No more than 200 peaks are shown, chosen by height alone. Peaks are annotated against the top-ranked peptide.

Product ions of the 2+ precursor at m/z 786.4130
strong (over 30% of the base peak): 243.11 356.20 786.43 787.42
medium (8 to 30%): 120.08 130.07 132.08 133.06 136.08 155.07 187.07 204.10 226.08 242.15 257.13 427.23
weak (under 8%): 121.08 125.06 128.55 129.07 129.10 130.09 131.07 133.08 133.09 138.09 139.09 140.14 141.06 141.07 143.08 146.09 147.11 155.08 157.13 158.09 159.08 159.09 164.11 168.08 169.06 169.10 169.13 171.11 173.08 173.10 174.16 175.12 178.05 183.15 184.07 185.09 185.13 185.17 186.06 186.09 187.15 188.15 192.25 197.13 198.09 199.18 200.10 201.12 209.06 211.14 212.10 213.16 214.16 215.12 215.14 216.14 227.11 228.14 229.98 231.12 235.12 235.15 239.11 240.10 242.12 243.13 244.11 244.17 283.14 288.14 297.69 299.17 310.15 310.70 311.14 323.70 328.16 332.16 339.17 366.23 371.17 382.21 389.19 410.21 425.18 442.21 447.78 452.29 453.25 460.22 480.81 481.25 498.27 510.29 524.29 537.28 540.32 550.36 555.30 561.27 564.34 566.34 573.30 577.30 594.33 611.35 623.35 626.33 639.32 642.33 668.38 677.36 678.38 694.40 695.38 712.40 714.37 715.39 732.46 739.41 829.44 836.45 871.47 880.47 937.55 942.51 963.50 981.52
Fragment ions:
y1 +N 133.06
y2 +A 204.10
y4 +GA 332.16
y5 +Q 460.22
y6 +I 573.30
b2 +NQ 243.11
b3 +L 356.20
b4 +A 427.23
b5 +L 540.32
b6 +A 611.35
b7 +T 712.40
y2-18 186.09
y2-17 187.07
y3-18 257.13
b2-17 226.08
b3-17 339.17
b4-17 410.21
b6-17 594.33
b7-18 694.40
b7-17 695.38
b8-18 880.47
b9-18 981.52
int GA 129.07
int AA 143.08
int AT-18 155.08
int LA-28 157.13
int AT 173.10
int LA 185.13
int TI-28 187.15
int TI-18 197.13
int GAA 200.10
int QL-28 214.16
int TI 215.14
int QL 242.15
int TW 288.14
int IQG 299.17
int QGAA 328.16
int TWT-18 371.17
int TWT 389.19
immonium W 159.09
int TI-28 13C 188.15
int TI 13C 216.14
b2 13C 244.11
Ranked matches:
* NQLALATWTIQGAAN (confident)
PTMs: none
Matched intensity: 44%
Backbone bonds with an ion: 11 of 14
Protein: Transferrin receptor protein 1 (TFRC, P02786)
Taxon: Homo sapiens
Cleavage: one end was not made by the enzyme

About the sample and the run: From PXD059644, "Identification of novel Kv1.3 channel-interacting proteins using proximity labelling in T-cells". The analysed material came from Homo sapiens. Sample conditions: strain: Jurkat clone E6-1; material: cells; medium: RPMI-1640 with 10% FBS. The proteins were cleaved with trypsin. The mass spectrometer was Q Exactive. Where isotope peaks gave a fragment's charge, it was converted to its singly charged m/z.